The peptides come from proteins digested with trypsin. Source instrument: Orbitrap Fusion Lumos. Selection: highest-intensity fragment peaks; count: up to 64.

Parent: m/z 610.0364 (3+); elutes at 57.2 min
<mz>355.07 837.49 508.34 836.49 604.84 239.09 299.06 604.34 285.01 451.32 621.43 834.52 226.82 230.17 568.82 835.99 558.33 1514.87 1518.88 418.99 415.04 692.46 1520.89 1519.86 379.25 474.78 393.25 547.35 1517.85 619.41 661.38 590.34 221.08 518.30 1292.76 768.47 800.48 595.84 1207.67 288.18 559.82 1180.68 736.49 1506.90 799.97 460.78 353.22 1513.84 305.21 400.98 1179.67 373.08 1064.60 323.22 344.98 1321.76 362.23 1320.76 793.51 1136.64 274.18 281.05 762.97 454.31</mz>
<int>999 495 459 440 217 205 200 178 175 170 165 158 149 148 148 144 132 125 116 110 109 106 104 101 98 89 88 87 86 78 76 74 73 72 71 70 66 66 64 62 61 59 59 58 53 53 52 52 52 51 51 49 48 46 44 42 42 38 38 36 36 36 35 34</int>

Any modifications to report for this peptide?
Yes, it is modified: a TMTpro tag on the N-terminus and a TMTpro tag on K11.

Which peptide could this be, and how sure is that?
[TMTpro]-RNPLYSTAIGK[TMTpro] (confidence 0.99)

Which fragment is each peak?
y1 (451.32) | y2 (508.34) | y3 (621.43) | y4 (692.46) | y5 (793.51) | b2^2+ (288.18) | b4^2+ (393.25) | b5^2+ (474.78) | b6^2+ (518.30) | b7 (1136.64) | b7^2+ (568.82) | b8 (1207.67) | b8^2+ (604.34) | b9 (1320.76) | b2-17 (558.33) | b4-17 (768.47) | b7-18^2+ (559.82) | a9 (1292.76) | whole tag (305.21) | b8^2+ isotope (604.84) | b9 isotope (1321.76)